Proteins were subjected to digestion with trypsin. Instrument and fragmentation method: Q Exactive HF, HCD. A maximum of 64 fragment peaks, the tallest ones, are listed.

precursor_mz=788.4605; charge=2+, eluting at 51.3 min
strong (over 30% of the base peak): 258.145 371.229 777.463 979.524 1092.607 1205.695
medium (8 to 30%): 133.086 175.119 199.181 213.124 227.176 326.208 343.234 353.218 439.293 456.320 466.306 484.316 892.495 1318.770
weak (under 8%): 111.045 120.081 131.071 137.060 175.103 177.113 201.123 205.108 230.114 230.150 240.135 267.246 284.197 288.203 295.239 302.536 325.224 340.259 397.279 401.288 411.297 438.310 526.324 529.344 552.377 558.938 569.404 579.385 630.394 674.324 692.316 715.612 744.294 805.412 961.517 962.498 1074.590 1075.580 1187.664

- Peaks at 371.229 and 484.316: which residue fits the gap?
  It works out to 113.087, which fits leucine or isoleucine (L/I) (residue mass 113.084).

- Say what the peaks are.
  120.081 = F immonium | 175.119 = y(1) | 199.181 = internal-LL-CO | 201.123 = internal-LS | 227.176 = internal-LL | 230.114 = internal-TQ | 230.150 = a(3) | 240.135 = b(3)-H2O | 258.145 = b(3) | 284.197 = internal-GLL | 288.203 = y(2) | 340.259 = internal-LLL | 343.234 = a(4) | 353.218 = b(4)-H2O | 371.229 = b(4) | 397.279 = internal-GLLL | 401.288 = y(3) | 456.320 = a(5) | 466.306 = b(5)-H2O | 484.316 = b(5) | 529.344 = y(4) | 579.385 = b(6)-H2O | 630.394 = y(5) | 777.463 = y(6) | 892.495 = y(7) | 961.517 = y(8)-H2O | 962.498 = y(8)-NH3 | 979.524 = y(8) | 1074.590 = y(9)-H2O | 1075.580 = y(9)-NH3 | 1092.607 = y(9) | 1205.695 = y(10) | 1318.770 = y(11)

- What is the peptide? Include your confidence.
  SGLLLLSDFTQILR 0.99

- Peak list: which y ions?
  y1, y2, y3, y4, y5, y6, y7, y8, y9, y10 and y11.

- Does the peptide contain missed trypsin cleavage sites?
  None were missed.

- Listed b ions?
  b3, b4 and b5.